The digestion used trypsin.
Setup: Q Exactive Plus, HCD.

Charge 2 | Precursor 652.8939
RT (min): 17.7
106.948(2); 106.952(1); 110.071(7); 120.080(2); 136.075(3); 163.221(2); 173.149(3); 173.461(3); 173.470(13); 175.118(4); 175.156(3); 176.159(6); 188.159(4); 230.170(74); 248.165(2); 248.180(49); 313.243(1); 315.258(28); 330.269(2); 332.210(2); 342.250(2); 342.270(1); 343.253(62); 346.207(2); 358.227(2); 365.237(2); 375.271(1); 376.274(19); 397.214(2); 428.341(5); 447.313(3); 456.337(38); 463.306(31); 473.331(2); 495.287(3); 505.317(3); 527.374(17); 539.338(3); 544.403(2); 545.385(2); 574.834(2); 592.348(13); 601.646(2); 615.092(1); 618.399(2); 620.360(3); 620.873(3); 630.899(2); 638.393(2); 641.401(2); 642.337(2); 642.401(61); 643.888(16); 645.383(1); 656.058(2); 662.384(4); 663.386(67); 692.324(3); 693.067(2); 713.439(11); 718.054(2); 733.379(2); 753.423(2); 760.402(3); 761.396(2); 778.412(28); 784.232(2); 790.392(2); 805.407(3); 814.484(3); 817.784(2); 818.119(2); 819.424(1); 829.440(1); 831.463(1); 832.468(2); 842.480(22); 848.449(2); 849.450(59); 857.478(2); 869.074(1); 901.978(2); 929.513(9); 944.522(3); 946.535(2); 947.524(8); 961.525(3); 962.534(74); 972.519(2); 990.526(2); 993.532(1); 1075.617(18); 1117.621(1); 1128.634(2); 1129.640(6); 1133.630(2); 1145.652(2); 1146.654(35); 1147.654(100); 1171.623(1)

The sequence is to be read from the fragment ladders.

The precursor ion (m/z 652.8939, charge 2+) has a neutral mass of 1303.773 Da.

We read the y series from the C-terminus, starting from water plus a proton (19.018):
y1 376.274: +357.256 = K(+229.16)
y2 463.306: +87.032 = S
y3 592.348: +129.042 = E
y4 663.386: +71.038 = A
y5 778.412: +115.026 = a mass that would fit D
y6 849.450: +71.038 = A
y7 962.534: +113.084 = L/I
Step from the last y ion to MH+: 342.25 = L/I with the terminal +229.16

From the N-terminus, the b series, with one proton (1.007) as its origin:
b1 343.253: +342.246 = L/I with the terminal +229.16
b2 456.337: +113.084 = L/I
b3 527.374: +71.037 = A
b4 642.401: +115.027 = a mass that would fit D
b5 713.439: +71.038 = A
b6 842.480: +129.041 = E
b7 929.513: +87.033 = S
Mass difference, last b ion to MH+ minus H2O: 357.26 = K(+229.16)

Sequence with mass gaps: [+229.1629]-LLA[gap 115.027]AESK[+229.1629]. Each L may be isoleucine.

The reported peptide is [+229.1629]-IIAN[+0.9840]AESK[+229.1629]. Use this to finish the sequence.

115.027 Da is N[+0.9840], whose residues add up to 115.027.
Peptide mass: 1303.775 Da (calculated).

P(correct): 99%
Peak identities:
| m/z | ion |
|---|---|
| 230.170 | intact tag |
| 315.258 | a1 |
| 343.253 | b1 |
| 376.274 | y1 |
| 428.341 | a2 |
| 456.337 | b2 |
| 463.306 | y2 |
| 527.374 | b3 |
| 592.348 | y3 |
| 642.401 | b4 |
| 643.888 | precursor-H2O++ |
| 663.386 | y4 |
| 713.439 | b5 |
| 760.402 | y5-H2O |
| 778.412 | y5 |
| 814.484 | a6 |
| 842.480 | b6 |
| 849.450 | y6 |
| 929.513 | b7 |
| 944.522 | y7-H2O |
| 962.534 | y7 |